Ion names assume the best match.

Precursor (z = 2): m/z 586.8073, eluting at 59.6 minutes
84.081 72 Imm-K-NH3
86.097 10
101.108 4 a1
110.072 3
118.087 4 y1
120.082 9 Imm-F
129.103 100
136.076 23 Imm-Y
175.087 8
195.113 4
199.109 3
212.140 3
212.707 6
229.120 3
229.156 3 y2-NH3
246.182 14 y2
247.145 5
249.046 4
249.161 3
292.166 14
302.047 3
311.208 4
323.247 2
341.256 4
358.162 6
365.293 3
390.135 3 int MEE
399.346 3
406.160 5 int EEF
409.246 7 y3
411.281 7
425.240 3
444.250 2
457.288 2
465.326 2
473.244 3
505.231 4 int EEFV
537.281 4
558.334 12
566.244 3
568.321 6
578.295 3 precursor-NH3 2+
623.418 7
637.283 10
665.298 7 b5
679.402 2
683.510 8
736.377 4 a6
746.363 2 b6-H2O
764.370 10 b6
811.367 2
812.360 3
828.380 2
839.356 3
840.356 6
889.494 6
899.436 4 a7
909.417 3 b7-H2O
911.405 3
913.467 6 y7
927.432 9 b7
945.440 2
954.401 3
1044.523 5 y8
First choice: KMEEFVYKV
Match probability: 99%
Lower-ranked matches: -
Calculated mass: 1171.5947 Da; Precursor neutral mass: 1171.600 Da

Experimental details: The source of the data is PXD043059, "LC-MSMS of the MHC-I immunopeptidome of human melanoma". The sample comes from Homo sapiens. Sample conditions: extract: MHC class I immunoprecipitated peptides. Which protease was used? None; the peptides were measured undigested. Acquisition instrument: orbitrap.